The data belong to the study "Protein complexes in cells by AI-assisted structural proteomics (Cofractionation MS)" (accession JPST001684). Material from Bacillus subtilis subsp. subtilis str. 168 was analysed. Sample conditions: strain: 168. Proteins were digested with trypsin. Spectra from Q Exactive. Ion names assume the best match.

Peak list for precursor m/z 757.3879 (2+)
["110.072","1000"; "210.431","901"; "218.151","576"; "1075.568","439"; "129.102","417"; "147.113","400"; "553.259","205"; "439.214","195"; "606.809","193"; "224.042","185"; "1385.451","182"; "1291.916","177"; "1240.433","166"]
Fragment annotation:
147.113	y1
218.151	y2
1075.568	y10
439.214	b4
553.259	b5
129.102	y1-H2O
110.072	immonium H
Rank 1: GMIHNLTESEALAK, probability 90%
Modified residues: none
Share of listed intensity explained: 64%
Precursor neutral mass: 1512.761 Da
Order not fixed by the main ion series: G1-H4, L6-L12